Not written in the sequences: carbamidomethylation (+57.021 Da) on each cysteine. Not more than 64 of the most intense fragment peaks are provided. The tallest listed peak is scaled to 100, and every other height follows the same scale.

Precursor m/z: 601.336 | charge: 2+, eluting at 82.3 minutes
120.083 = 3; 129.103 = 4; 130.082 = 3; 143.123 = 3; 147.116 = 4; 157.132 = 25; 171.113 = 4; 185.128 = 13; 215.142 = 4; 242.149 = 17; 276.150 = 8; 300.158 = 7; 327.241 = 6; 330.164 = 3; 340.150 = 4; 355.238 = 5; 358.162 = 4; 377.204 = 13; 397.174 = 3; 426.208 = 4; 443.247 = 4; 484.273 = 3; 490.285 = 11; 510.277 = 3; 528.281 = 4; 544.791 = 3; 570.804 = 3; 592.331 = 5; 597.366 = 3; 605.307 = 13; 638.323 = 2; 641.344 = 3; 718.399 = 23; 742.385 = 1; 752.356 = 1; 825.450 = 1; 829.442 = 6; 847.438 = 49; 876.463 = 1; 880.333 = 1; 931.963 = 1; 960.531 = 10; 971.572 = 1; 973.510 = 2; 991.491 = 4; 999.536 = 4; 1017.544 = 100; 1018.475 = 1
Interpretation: ALGLELDLTEK
Est. probability: 99%
Modified residues: none; Formula: C53H92N12O19; Calculated mass: 1200.6602 Da; Matched intensity: 83%; Cleavages seen: 8 of 10; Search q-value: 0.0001; Neutral mass: 1200.657 Da
Explained peaks: 276.150 -> y2, 377.204 -> y3, 490.285 -> y4, 605.307 -> y5, 718.399 -> y6, 847.438 -> y7, 960.531 -> y8, 1017.544 -> y9, 185.128 -> b2, 242.149 -> b3, 355.238 -> b4, 484.273 -> b5, 597.366 -> b6, 129.103 -> y1-H2O, 829.442 -> y7-H2O, 999.536 -> y9-H2O, 157.132 -> a2, 327.241 -> a4, 592.331 -> p-H2O++, 171.113 -> internal LG, 330.164 -> internal DLT, 340.150 -> internal ELD-H2O, 358.162 -> internal ELD, 443.247 -> internal LDLT

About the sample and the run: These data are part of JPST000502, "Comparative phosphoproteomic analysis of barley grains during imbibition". Embryos from imbibed half-grains were extracted in 8 M urea, digested with Lys-C and trypsin, and SDB-XC desalted. Phosphopeptides were enriched by HAMMOC titania tips and analysed by LC-MS/MS on a TripleTOF 5600. Experimental condition: organism: Hordeum vulgare; strain: Golden Promise; material: embryo; extract: phosphopeptide enrichment (HAMMOC, titania). Peptides were produced with trypsin as the protease. Measured on TripleTOF 5600.